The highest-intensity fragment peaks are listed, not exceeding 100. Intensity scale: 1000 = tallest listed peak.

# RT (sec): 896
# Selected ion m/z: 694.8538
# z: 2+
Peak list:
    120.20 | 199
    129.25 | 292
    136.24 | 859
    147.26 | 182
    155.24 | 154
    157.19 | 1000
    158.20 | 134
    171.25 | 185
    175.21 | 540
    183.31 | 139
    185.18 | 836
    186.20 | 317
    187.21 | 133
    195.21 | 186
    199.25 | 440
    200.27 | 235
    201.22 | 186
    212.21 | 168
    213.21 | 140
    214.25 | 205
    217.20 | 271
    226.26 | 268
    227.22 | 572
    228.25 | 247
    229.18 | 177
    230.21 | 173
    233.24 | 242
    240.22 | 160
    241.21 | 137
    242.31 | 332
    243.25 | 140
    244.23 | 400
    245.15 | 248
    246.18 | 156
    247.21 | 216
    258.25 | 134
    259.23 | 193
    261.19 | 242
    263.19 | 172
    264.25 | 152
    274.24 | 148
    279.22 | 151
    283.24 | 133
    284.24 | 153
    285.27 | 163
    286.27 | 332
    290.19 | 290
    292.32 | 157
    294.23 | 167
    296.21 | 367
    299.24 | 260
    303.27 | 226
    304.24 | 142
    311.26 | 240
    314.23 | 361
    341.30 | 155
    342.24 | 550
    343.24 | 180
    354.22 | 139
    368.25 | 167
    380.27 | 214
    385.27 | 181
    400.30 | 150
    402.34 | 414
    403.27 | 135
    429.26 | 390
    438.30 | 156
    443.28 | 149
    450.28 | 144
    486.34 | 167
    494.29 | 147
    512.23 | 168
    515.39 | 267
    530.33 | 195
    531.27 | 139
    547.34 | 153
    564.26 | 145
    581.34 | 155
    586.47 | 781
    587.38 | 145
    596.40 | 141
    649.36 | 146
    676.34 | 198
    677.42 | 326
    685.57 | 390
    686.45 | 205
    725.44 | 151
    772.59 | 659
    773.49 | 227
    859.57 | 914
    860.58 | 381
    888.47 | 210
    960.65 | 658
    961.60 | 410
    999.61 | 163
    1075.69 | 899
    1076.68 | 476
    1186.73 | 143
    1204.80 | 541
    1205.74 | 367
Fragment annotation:
- y1, 175.21
- y2, 303.27
- y3, 402.34
- y4, 515.39
- y5, 586.47
- y6, 685.57
- y7, 772.59
- y8, 859.57
- y9, 960.65
- y10, 1075.69
- y11, 1204.80
- b2, 185.18
- b3, 314.23
- b4, 429.26
- b5, 530.33
- y2-H2O, 285.27
- y3-NH3, 385.27
- b3-H2O, 296.21
- b5-H2O, 512.23
- a2, 157.19
- a3, 286.27
- y11-H2O or a12, 1186.73
- y3 iso1, 403.27
- y5 iso1, 587.38
- y6 iso1, 686.45
- y7 iso1, 773.49
- y8 iso1, 860.58
- y9 iso1, 961.60
- y10 iso1, 1076.68
- y11 iso1, 1205.74
Ranking:
1) SPEDTSSVAIVQR | almost certain, 99%
Mods: none
Elemental formula: C57H97N17O23
Theoretical neutral mass: 1387.6943 Da
Mass error: -0.9 ppm
Matched intensity: 46%
Bond coverage: 11 of 12
Order taken from the database: S1-P2

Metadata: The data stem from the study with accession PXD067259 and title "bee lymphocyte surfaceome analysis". In terms of species, the sample is from Apis mellifera. Experimental condition: material: hemocytes; extract: cell-surface tryptic shaving peptides. The proteins were cleaved with trypsin. The instrument was Orbitrap Exploris 240, and the fragmentation method was HCD. The fragment scans are low resolution (about ±0.5 m/z).